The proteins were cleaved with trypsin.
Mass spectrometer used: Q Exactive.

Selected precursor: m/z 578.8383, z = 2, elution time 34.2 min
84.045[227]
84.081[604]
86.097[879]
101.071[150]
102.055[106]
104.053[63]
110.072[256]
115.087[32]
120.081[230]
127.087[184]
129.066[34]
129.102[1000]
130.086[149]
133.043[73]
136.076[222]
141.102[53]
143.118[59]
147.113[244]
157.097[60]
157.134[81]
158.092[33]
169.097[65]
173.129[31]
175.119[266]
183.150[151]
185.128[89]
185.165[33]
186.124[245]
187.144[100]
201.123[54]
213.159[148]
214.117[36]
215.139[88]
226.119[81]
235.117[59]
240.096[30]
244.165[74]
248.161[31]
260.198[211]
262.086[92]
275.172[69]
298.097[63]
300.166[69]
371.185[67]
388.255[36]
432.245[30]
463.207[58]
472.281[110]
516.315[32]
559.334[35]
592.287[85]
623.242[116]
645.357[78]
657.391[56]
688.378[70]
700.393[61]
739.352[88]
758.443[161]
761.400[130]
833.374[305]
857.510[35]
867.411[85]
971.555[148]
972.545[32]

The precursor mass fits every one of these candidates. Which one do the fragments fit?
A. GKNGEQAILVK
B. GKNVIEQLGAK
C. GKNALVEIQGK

B, peptide GKNVIEQLGAK. b and y ions matched in the spectrum: 5 for A, 10 for B and 5 for C.

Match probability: 99%
Fragment ions:
- imm E-H2O, 84.045
- imm K-NH3, 84.081
- imm L/I, 86.097
- imm Q, 101.071
- imm E, 102.055
- y1-H2O, 129.102
- y1-NH3, 130.086
- y1, 147.113
- b2-NH3, 169.097
- b2, 186.124
- y2-NH3, 201.123
- y3, 275.172
- b3, 300.166
- y4, 388.255
- y5, 516.315
- y6, 645.357
- y7, 758.443
- y8, 857.510
- y9, 971.555